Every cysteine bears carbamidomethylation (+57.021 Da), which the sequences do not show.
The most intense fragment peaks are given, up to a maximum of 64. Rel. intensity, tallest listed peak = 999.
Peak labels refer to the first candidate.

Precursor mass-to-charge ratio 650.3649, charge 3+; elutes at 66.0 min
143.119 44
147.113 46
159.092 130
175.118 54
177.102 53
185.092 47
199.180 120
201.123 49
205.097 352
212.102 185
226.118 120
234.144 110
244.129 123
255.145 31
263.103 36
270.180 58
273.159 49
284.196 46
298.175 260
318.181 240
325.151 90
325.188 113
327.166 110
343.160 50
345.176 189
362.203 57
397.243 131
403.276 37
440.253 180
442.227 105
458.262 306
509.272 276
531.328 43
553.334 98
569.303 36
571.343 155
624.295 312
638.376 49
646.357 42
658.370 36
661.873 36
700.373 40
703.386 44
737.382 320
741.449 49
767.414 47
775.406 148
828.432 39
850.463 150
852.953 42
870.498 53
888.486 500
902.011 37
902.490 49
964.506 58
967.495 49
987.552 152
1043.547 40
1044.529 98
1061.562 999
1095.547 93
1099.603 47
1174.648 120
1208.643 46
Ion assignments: y1 +K 147.113 | y2 +S 234.144 | y3 +Q 362.203 | y4 +F 509.272 | y5 +D 624.295 | y6 +L 737.382 | y7 +L 850.463 | y8 +N 964.506 | y9 +P 1061.562 | y10 +L 1174.648 | b2 +FG 205.097 | b3 +L 318.181 | y3-NH3 345.176 | y9-H2O 1043.547 | y9-NH3 1044.529 | a2 177.102 | int. PN 212.102 | int. DK 244.129 | int. DF 263.103 | int. GLL 284.196 | int. LPN 325.188 | int. LTDK 458.262
Rank 1: FGLLTDKLPNLLDFQSK (high)
Mods: none
Theoretical neutral mass: 1948.0670 Da
Mass error: +3.0 ppm
Matched intensity: 54%
Bonds covered: 12 of 16
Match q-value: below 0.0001
Measured neutral mass: 1948.073 Da

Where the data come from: The peptides come from proteins digested with trypsin. Acquired on Q Exactive HF with HCD.